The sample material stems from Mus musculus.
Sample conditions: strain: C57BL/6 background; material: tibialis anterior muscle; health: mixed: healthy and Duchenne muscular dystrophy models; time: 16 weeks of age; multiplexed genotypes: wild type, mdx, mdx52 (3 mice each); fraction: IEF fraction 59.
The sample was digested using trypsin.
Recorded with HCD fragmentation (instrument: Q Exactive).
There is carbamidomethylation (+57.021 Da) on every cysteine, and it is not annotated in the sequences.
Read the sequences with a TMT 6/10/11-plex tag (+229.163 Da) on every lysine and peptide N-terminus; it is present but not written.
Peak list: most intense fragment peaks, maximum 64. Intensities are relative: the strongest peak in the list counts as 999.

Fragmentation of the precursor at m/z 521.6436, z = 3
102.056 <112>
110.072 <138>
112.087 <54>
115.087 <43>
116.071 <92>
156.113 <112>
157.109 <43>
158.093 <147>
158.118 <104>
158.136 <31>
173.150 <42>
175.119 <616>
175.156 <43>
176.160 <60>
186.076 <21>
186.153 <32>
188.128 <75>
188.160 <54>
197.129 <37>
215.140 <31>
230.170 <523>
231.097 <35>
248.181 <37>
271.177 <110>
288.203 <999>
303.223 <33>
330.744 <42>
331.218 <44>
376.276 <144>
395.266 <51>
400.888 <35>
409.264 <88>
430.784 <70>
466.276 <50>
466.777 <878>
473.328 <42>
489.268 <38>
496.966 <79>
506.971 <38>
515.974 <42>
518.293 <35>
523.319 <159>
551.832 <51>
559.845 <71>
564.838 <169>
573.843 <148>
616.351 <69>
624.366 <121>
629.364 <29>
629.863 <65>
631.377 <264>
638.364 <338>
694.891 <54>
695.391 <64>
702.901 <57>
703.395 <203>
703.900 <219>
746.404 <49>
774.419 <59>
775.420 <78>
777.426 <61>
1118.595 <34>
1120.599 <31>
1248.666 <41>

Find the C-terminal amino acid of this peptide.
Arginine, R.

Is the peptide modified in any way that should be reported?
No.

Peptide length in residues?
Its length is 9 residues.

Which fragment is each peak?
175.119 y1 | 288.203 y2 | 518.293 y4 | 631.377 y5 | 746.404 y6 | 331.218 b1 | 409.264 b3++ | 466.777 b4++ | 523.319 b5++ | 573.843 b6++ | 638.364 b7++ | 157.109 y1-H2O | 158.093 y1-NH3 | 271.177 y2-NH3 | 564.838 b6-H2O++ | 629.364 b7-H2O++ | 303.223 a1 | 515.974 prec-NH3+++ | 197.129 int(LT-H2O) | 215.140 int(LT) | 231.097 int(TE) | 102.056 immonium E | 112.087 immonium R-NH3 | 230.170 tag ion

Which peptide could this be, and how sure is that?
TKEDLTEIR
Match probability: 99%

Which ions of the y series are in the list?
y1, y2, y4, y5 and y6.

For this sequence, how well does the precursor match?
Error +0.5 ppm vs. calculated m/z 521.6433.

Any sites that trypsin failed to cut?
Yes: after K2 (1 in all).

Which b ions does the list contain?
b1, b3, b4, b5, b6 and b7.